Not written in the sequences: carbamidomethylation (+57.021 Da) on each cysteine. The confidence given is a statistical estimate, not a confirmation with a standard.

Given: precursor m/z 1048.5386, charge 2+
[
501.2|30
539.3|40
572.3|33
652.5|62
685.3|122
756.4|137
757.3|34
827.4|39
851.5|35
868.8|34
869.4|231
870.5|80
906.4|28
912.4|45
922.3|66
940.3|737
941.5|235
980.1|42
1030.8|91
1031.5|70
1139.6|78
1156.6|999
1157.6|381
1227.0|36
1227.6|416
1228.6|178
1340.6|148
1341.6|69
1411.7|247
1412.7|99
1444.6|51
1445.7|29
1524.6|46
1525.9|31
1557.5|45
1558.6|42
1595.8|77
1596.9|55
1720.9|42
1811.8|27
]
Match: HFTDAIALAPGNHVLYSNR (confident, 99%)
Modified residues: none
Chemical formula: C94H142N28O27
Theoretical neutral mass: 2095.0599 Da
Precursor mass error: +1.3 ppm
Intensity explained: 89%
Cleavages seen: 11 of 18
Stretches of unproven order: T3-D4, P10-V14, S17-R19
Ion assignments:
  501.2 b4
  539.3 y4
  572.3 b5
  685.3 b6
  756.4 b7
  757.3 b7+i
  851.5 b8-H2O
  869.4 b8
  906.4 y17(2+)
  912.4 a9
  922.3 b9-H2O
  940.3 b9
  941.5 b9+i
  980.1 y18(2+)
  1139.6 y10-NH3
  1156.6 y10
  1157.6 y10+i
  1227.6 y11
  1228.6 y11+i
  1340.6 y12
  1341.6 y12+i
  1411.7 y13
  1412.7 y13+i
  1444.6 b14
  1445.7 b14+i
  1595.8 y15
  1596.9 y15+i
  1720.9 b16
  1811.8 y17

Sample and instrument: Material from Oryza sativa was analysed. Sample conditions: material: undifferentiated cultured cells; extract: tryptic digest; fraction: IEF fraction 4. Digestion was done with trypsin. The mass spectrometer used for acquisition was LTQ Orbitrap. Fragment m/z values are accurate only to about 0.5.